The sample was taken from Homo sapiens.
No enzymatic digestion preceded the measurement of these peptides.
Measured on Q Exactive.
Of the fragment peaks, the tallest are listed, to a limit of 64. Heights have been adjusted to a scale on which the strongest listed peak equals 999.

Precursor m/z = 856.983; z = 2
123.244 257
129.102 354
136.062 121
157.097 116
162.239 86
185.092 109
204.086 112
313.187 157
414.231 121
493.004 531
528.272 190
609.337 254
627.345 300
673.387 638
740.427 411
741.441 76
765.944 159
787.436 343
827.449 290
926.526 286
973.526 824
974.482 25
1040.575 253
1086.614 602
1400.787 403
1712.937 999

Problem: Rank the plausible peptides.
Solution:
* SPKNTVISVNPSTKLQ, 99%

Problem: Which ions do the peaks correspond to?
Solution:
- y6, 673.387
- y7, 787.436
- y9, 973.526
- y10, 1086.614
- y13, 1400.787
- b2, 185.092
- b3, 313.187
- b5, 528.272
- b6, 627.345
- b7, 740.427
- b8, 827.449
- b8 2+, 414.231
- b9, 926.526
- b10, 1040.575
- b6-H2O, 609.337
- a2, 157.097

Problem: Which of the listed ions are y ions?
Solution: y6, y7, y9, y10 and y13.

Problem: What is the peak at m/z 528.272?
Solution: m/z 528.272 is b5: the first 5 residues (SPKNT), charge 1+.

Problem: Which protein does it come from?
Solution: Vascular cell adhesion protein 1 (VCAM1, P19320), residues 222 to 237.